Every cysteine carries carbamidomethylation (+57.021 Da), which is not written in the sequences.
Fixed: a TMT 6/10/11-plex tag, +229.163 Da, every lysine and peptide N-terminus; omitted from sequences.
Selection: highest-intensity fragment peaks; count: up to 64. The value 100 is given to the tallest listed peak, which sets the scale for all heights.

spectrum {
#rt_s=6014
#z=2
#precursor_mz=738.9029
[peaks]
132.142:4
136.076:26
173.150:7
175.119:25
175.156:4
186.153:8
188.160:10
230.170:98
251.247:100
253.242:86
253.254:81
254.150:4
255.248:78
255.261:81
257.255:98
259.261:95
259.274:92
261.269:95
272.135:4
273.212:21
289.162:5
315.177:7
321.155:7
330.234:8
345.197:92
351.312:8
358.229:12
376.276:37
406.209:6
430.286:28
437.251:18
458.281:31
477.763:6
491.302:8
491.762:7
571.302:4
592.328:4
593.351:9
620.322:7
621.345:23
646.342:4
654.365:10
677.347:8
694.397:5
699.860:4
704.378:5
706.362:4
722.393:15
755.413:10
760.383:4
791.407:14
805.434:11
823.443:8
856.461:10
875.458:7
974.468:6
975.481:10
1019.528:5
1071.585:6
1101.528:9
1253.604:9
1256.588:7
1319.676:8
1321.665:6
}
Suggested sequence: DIYTTYDK
Est. probability: 0.99
Molecular formula: C62[13C]8H107N11[15N]2O21
Share of listed intensity explained: 29%
Backbone bonds with an ion: 7 of 7
Protein: DUF229 domain containing protein (MGAL_10B011742, A0A8B6GZP1)
Species: Mytilus galloprovincialis
Neutral mass: 1475.791 Da
Annotated peaks: y1 (376.28) | y2 (491.30) | y3 (654.37) | y4 (755.41) | y5 (856.46) | y6 (1019.53) | b1 (345.20) | b2 (458.28) | b3 (621.35) | b4 (722.39) | b5 (823.44) | b7 (1101.53) | b4-H2O (704.38) | b5-H2O (805.43) | a2 (430.29) | a3 (593.35) | a4 (694.40) | immonium Y (136.08) | whole tag (230.17)

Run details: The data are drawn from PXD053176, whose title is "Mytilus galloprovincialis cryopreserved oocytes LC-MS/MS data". Material from Mytilus galloprovincialis was analysed. Conditions of this sample: material: oocytes; multiplexed conditions: seawater control, DMSO 1.5 M, ethylene glycol 1.5 M, each cryoprotectant with flash freezing or monitored slow freezing; fraction: 3. Proteins were subjected to digestion with trypsin. MS instrument: LTQ Orbitrap Elite.